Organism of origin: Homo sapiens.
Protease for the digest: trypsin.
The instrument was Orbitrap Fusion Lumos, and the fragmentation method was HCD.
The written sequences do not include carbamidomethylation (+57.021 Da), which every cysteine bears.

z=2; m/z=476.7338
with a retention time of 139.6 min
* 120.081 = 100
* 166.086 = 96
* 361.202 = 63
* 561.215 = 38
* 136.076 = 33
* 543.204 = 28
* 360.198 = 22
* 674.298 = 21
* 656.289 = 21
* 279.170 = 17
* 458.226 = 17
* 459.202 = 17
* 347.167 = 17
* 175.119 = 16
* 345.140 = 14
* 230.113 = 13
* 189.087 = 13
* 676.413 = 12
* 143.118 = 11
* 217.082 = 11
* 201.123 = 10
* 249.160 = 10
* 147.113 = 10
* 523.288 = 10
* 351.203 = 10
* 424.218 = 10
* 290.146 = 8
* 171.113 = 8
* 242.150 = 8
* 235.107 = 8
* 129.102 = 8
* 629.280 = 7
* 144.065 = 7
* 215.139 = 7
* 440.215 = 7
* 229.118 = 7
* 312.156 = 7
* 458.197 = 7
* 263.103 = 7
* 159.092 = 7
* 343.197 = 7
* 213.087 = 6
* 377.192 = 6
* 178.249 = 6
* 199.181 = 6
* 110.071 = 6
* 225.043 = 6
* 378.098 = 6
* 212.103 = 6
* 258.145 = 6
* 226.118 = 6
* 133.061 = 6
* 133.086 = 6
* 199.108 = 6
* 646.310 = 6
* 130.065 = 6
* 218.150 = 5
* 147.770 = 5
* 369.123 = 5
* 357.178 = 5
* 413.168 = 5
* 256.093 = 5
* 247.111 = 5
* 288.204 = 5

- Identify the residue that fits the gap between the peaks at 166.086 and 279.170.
  That is a gap of 113.084, so it matches leucine or isoleucine (L/I) (residue mass 113.084).

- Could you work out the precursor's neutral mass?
  Take the m/z, subtract 1.00728, multiply what remains by 2, and you get 951.453 Da.

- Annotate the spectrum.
  166.086 y1 +F; 279.170 y2 +L; 217.082 b2 +DT; 561.215 b6; 674.298 b7 +L; 543.204 b6-H2O; 656.289 b7-H2O; 189.087 a2; 212.103 int TGA-H2O; 230.113 int TGA; 242.150 int GAL; 343.197 int TGAL; 345.140 int DTGA; 120.081 immonium F

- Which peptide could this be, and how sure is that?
  DTDTGALLF [0.95]

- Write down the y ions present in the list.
  y1 and y2.

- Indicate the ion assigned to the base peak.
  The ion observed at m/z 120.081 is immonium F. It represents the immonium ion of phenylalanine.